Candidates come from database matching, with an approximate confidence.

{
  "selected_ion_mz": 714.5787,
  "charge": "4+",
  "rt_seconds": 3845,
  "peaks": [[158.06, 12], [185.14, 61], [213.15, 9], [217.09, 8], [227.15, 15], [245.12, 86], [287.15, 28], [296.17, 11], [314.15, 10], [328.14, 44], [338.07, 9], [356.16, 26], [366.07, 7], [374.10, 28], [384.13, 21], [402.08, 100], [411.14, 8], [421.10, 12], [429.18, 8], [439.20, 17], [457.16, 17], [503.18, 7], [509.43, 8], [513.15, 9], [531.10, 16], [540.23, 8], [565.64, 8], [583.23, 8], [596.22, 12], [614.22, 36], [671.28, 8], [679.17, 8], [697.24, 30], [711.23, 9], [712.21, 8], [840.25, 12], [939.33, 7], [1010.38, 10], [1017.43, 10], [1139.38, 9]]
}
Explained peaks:
583.23 → y2
840.25 → y4
939.33 → y5
1010.38 → y6
1139.38 → y7
503.18 → b4
402.08 → b7++
1017.43 → b9
509.43 → b9++
565.64 → b10++
158.06 → y1-NH3
Shortlist:
1. KKMDADLSQLQTEVEEAVQEC(gsh)R, probability 40%
Precursor neutral mass: 2854.286 Da

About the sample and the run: Organism(s): Homo sapiens. Sample details: material: skeletal muscle biopsy; clinical group: healthy (no neuromuscular disorder); extract: whole tissue protein lysate, tryptic digest. The proteins were cleaved with trypsin. Instrument: Orbitrap Fusion Lumos; fragmentation: HCD. Fragment tolerance: 0.5 m/z.